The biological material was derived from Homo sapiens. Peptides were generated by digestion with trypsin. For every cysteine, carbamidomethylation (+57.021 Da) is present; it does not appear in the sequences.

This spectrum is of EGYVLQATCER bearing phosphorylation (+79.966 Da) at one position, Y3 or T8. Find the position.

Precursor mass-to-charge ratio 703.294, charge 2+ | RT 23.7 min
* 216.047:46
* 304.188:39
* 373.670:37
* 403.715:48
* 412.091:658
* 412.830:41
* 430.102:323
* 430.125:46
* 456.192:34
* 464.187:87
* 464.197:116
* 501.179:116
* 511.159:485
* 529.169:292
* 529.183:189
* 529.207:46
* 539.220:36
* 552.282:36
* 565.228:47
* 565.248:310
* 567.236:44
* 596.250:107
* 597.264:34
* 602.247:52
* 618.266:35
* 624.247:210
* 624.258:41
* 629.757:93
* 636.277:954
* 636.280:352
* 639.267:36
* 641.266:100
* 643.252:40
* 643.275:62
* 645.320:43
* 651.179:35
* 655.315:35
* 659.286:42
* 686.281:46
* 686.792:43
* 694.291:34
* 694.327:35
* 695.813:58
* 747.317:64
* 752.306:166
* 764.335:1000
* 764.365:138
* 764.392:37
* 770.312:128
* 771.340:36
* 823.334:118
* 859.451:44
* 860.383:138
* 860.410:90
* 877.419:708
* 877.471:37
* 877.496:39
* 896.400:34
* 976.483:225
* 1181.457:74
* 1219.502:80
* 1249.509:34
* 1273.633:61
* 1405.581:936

The answer is Y3, corresponding to EGY[Phospho]VLQATCER. When tested against y5+ at 636.277, y6+ at 764.335 and y7+ at 877.419, the placement at Y3 holds and the placement at T8 does not.

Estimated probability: 99%
Fragment assignments: y6-H2O++ (373.670); b3-H2O+ (412.091); b3+ (430.102); internal-Y[Phospho]VL (456.192); y3+ (464.197); b4-H2O+ (511.159); b4+ (529.169); y5-H2O+ (618.266); b5-H2O+ (624.247); y5+ (636.277); p-H2O++ (694.291); y6-NH3+ (747.317); b6-H2O+ (752.306); y6+ (764.335); b6+ (770.312); b7-H2O+ (823.334); y7-NH3+ (860.383); y7+ (877.419); y8+ (976.483); y9+ (1219.502); p+ (1405.581)